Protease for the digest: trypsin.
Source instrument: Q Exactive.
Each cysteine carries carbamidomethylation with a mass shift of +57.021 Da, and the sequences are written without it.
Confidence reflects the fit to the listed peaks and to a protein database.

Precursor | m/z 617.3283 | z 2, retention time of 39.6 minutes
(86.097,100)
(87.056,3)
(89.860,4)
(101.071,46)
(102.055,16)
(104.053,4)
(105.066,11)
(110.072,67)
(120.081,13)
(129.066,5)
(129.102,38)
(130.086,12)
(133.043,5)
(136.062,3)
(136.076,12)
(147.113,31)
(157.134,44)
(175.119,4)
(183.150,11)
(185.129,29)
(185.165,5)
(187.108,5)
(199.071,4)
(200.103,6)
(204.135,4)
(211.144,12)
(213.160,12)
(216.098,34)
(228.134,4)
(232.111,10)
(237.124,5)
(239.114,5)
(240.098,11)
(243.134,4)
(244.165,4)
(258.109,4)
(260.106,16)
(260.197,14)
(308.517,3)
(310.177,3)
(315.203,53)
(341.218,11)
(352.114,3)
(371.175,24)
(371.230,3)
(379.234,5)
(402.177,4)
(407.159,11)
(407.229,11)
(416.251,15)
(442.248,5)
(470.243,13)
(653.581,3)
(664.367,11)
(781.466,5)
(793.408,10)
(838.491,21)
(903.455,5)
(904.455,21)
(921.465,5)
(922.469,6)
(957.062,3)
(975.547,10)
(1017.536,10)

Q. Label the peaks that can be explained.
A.
86.097 immonium L/I
315.203 y3
101.071 immonium Q
157.134 a2
129.102 y1-18
147.113 y1
185.129 b2
102.055 immonium E
416.251 y4
120.081 immonium F
130.086 y1-17
664.367 y6
793.408 y7
922.469 y8 iso1
921.465 y8
903.455 y8-18

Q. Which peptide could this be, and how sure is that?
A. {"LAQQETFTPAK": 0.99}

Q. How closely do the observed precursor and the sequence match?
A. The m/z calculates to 617.3273, so the error is +1.6 ppm.

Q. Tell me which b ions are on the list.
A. b2.

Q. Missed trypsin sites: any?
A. No missed sites.

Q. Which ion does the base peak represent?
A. The annotation at m/z 86.097 is immonium L/I, which stands for the immonium ion of leucine or isoleucine.